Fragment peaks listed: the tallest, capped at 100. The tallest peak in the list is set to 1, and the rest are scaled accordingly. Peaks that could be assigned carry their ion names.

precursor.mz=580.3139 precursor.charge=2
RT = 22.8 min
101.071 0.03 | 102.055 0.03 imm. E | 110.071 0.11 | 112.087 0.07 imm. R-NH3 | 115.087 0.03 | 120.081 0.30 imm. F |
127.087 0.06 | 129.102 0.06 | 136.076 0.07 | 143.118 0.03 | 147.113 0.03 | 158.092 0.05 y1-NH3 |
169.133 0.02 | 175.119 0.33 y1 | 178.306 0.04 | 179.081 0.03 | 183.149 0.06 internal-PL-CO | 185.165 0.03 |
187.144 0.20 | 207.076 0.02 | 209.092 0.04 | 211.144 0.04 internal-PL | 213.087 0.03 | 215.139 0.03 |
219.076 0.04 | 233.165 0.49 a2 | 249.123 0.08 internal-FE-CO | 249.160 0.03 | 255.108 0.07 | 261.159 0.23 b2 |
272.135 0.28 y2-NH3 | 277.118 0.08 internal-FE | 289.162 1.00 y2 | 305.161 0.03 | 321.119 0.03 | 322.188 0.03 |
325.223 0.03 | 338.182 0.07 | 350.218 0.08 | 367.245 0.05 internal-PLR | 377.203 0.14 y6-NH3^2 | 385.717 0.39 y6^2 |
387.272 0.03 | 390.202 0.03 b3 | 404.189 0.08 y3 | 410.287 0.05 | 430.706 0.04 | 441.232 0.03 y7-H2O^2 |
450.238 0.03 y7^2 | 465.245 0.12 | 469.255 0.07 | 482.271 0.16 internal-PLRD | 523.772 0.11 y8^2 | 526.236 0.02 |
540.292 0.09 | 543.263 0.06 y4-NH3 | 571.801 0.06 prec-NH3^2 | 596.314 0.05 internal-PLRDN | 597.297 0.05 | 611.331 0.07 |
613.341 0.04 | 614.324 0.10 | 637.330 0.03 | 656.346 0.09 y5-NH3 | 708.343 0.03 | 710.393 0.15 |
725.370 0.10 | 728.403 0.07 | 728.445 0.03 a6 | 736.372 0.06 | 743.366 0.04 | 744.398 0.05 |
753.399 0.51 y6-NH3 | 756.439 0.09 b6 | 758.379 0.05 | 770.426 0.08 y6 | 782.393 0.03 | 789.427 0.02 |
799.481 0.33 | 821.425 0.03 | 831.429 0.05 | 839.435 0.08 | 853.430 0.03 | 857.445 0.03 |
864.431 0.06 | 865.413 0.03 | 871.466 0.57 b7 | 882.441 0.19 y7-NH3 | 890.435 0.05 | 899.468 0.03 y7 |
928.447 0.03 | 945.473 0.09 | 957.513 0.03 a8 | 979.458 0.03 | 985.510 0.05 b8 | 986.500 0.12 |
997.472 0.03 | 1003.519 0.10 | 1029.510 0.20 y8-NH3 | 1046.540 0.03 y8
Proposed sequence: IFEPLRDNR, almost certain, 99%
Modifications: none
Formula: C51H82N16O15
Theoretical neutral mass: 1158.6146 Da
Matched intensity: 62%

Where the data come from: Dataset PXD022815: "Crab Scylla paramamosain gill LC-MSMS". The biological source of the sample is Scylla paramamosain. Protein digestion was performed with trypsin. Instrument: Orbitrap Fusion Lumos; fragmentation: HCD.